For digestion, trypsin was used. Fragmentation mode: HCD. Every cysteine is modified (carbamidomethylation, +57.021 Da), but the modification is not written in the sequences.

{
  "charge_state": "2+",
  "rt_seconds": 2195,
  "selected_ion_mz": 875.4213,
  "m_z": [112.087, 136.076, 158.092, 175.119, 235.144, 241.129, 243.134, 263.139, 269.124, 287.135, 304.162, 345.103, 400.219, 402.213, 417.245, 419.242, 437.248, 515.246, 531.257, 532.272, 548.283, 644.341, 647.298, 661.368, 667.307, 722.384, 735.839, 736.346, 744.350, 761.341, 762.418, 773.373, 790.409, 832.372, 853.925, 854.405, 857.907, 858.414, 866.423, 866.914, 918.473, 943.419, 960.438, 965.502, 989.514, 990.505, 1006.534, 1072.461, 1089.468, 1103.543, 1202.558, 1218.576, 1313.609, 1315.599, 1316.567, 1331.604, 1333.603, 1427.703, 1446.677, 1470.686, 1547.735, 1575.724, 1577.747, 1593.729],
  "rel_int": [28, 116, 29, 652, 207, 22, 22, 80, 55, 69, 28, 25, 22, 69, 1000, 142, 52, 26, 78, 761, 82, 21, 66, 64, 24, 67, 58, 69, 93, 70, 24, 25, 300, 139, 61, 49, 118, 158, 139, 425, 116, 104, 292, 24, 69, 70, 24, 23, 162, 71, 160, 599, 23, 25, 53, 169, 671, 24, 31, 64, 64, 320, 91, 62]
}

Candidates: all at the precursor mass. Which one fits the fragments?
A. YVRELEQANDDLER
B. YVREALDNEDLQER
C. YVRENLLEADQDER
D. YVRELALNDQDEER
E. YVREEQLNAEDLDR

A, sequence YVRELEQANDDLER. Matched b and y ions by option: 25 for A, 10 for B, 10 for C, 12 for D and 12 for E.

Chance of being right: 99%
Peak identities:
imm R-NH3 112.087
imm Y 136.076
y1-NH3 158.092
y1 175.119
a2 235.144
int. EL 243.134
b2 263.139
y2-NH3 287.135
y2 304.162
int. NDD 345.103
y3-NH3 400.219
b3-NH3 402.213
y3 417.245
b3 419.242
y4-NH3 515.246
b4-NH3 531.257
y4 532.272
b4 548.283
b5-NH3 644.341
y5 647.298
b5 661.368
b11^2 667.307
y12-NH3^2 735.839
y12-NH3^2 M+1 736.346
y12^2 744.350
y6 761.341
a6 762.418
b6-NH3 773.373
b6 790.409
y7 832.372
precursor-H2O^2 866.423
precursor-NH3^2 866.914
b7 918.473
y8-NH3 943.419
y8 960.438
b8 989.514
y9-NH3 1072.461
y9 1089.468
b9 1103.543
y10 1202.558
b10 1218.576
y11-H2O 1313.609
b11-H2O 1315.599
b11-NH3 1316.567
y11 1331.604
b11 1333.603
b12 1446.677
y12-NH3 1470.686
a13 1547.735
b13 1575.724